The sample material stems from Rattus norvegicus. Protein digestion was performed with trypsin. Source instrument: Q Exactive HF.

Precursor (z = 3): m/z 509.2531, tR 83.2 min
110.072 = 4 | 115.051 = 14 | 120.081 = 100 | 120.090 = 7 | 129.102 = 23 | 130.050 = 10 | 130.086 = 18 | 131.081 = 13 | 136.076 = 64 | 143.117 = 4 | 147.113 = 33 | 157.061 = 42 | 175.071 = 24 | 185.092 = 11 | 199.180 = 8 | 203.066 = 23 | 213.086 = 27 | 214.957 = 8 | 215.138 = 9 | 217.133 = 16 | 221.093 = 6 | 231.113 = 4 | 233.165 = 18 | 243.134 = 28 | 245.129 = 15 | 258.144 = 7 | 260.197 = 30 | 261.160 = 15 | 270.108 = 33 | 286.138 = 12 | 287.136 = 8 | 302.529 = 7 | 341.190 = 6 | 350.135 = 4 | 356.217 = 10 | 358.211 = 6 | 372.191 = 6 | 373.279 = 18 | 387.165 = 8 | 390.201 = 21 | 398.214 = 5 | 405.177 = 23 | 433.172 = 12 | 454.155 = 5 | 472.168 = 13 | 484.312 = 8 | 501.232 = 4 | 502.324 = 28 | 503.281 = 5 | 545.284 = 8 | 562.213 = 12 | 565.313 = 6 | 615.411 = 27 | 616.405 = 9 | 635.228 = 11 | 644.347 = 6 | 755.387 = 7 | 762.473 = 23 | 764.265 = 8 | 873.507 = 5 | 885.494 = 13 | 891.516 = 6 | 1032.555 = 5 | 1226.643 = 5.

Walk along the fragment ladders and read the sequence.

Precursor m/z 509.2531 at 3+ works out to 1524.737 Da neutral mass.

y ladder, read from the C-terminal end, beginning with water plus a proton (19.018):
y1 147.113: +128.095 = K
y2 260.197: +113.084 = L/I
y3 373.279: +113.082 = L/I
y4 502.324: +129.045 = E
y5 615.411: +113.087 = L/I
y6 762.473: +147.062 = F
y7 891.516: +129.043 = E
y(n) 1226.643: +335.127 = unidentified residues
Intact peptide (MH+) less the final y ion: 299.10 = a mass that would fit A + C(+125.05)

Series: b; read from: N-terminus; start: a proton (1.007):
b2 203.066: +202.059 = a mass that would fit A + M, or D + S
b(n) 472.168: +269.102 = unidentified residues
b(n) 635.228: +163.060 = Y
b(n) 764.265: +129.037 = E

Joining the ladders at b 203.066 and y 1226.643: 97.04 = P
Joining the ladders at b 472.168 and y 1226.643: 172.06 = a mass that would fit D + G

These singly charged ions give only part of the sequence: [gap 202.059]P[gap 172.06]YEFLELLK. L is written for L/I.

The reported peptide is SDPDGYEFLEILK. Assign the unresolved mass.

- SD: calculated 202.059, observed 202.059
- DG: calculated 172.048, observed 172.06
The whole peptide comes to 1524.735 Da, against 1524.737 measured.

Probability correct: 0.99
Labelled peaks:
120.08,Imm-F
136.08,Imm-Y
270.11,internal PDG
147.11,y_1
260.20,y_2
243.13,internal LE
502.32,y_4
615.41,y_5
213.09,internal DP
175.07,a_2
762.47,y_6
129.10,y_1-H2O
203.07,b_2
390.20,internal EFL
130.09,y_1-NH3
373.28,y_3
233.17,internal FL-CO
261.16,internal FL
472.17,b_5
562.21,internal PDGYE
433.17,internal PDGY
185.09,internal DP-CO
635.23,b_6
356.22,internal LEI
215.14,internal LE-CO
764.27,b_7
484.31,y_4-H2O
891.52,y_7
372.19,internal EFL-H2O
221.09,internal GY
873.51,y_7-H2O
1226.64,y_10
454.16,b_5-H2O
350.14,internal GYE